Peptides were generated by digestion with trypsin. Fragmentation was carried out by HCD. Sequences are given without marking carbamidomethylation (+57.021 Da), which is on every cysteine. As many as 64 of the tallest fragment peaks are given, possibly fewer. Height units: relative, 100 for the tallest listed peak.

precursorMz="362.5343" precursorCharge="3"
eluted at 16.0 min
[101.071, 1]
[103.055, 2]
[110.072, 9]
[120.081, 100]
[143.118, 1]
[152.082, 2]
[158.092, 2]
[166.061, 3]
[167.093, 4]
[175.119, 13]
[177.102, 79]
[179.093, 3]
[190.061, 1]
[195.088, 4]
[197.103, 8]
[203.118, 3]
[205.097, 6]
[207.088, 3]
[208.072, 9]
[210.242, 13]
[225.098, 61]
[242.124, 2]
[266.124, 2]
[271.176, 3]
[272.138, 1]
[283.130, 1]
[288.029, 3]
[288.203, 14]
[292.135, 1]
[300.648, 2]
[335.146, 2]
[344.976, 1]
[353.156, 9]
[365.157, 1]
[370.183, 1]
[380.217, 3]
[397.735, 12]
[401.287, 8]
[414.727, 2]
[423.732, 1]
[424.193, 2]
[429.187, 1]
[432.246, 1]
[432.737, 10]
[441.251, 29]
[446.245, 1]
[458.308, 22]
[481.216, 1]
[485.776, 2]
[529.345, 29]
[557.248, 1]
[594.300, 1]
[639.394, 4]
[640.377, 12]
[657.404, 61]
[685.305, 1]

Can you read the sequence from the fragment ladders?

The precursor m/z of 362.5343 at charge 3+ translates to a neutral mass of 1084.581 Da.

y ions, from the C-terminus, starting at water plus a proton (19.018):
y1 175.119: +156.101 = R
y2 288.203: +113.084 = L/I
y3 401.287: +113.084 = L/I
y4 458.308: +57.021 = G
y5 529.345: +71.037 = A
y6 657.404: +128.059 = Q
Final y -> MH+: 428.18 = residues left unassigned

b-ion ladder, read starting at the N-terminus, from a single proton (1.007):
b2 205.097: +204.090 = possibly F + G
b4 429.187: +224.090 = possibly H + S
b5 557.248: +128.061 = Q
b 685.305: +128.057 = possibly Q, or A + G
Subtract the last b ion from the whole peptide (MH+, less water): 382.27 = residues left unassigned

From these steps alone: <204.090><224.090>QAGLLR. Read L as L or I.

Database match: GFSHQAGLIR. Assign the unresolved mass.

GF weighs 204.090, for the gap of 204.090.
SH weighs 224.091, for the gap of 224.090.
The whole peptide comes to 1084.578 Da, against 1084.581 measured.

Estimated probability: 0.99
Peaks accounted for: 101.071 (immonium Q) | 110.072 (immonium H) | 120.081 (immonium F) | 158.092 (y1-NH3) | 175.119 (y1) | 177.102 (a2) | 197.103 (int(SH-CO)) | 205.097 (b2) | 207.088 (int(SH-H2O)) | 225.098 (int(SH)) | 266.124 (int(HQ)) | 271.176 (y2-NH3) | 288.203 (y2) | 335.146 (int(SHQ-H2O)) | 353.156 (int(SHQ)) | 397.735 (y7++) | 401.287 (y3) | 424.193 (int(SHQA)) | 429.187 (b4) | 432.246 (y8-H2O++) | 432.737 (y8-NH3++) | 441.251 (y8++) | 458.308 (y4) | 529.345 (y5) | 557.248 (b5) | 640.377 (y6-NH3) | 657.404 (y6) | 685.305 (b7)